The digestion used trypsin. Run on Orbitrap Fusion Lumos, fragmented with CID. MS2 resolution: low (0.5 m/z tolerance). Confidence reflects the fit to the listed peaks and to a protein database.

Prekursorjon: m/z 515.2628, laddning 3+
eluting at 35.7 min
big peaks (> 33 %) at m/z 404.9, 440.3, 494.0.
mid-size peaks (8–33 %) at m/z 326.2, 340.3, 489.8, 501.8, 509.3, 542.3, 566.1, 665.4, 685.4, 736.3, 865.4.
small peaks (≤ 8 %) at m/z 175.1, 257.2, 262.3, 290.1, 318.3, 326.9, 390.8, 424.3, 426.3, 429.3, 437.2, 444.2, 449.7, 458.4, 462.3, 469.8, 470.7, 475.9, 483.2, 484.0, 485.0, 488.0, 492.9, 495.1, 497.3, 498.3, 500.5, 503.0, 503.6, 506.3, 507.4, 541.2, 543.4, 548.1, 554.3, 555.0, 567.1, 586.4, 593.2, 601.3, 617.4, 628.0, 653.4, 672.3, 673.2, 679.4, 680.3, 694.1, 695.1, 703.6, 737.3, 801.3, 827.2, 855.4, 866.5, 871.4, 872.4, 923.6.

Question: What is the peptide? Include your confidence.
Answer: (tmt)-QALHEAVEM(ox)DR 99%

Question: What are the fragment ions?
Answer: 175.1 y1 | 437.2 y3 | 566.1 y4 | 665.4 y5 | 736.3 y6 | 865.4 y7 | 501.8 y8²⁺ | 429.3 b2 | 542.3 b3 | 679.4 b4 | 340.3 b4²⁺ | 404.9 b5²⁺ | 440.3 b6²⁺ | 489.8 b7²⁺ | 554.3 b8²⁺ | 628.0 b9²⁺ | 685.4 b10²⁺ | 509.3 p-H2O³⁺ | 543.4 b3+i | 567.1 y4+i | 680.3 b4+i | 737.3 y6+i | 866.5 y7+i

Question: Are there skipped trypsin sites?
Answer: No missed sites.

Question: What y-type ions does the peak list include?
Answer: y1, y3, y4, y5, y6, y7 and y8.

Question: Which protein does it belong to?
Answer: Alkaline phosphatase, tissue-nonspecific isozyme (ALPL, P05186), residues 347 to 357.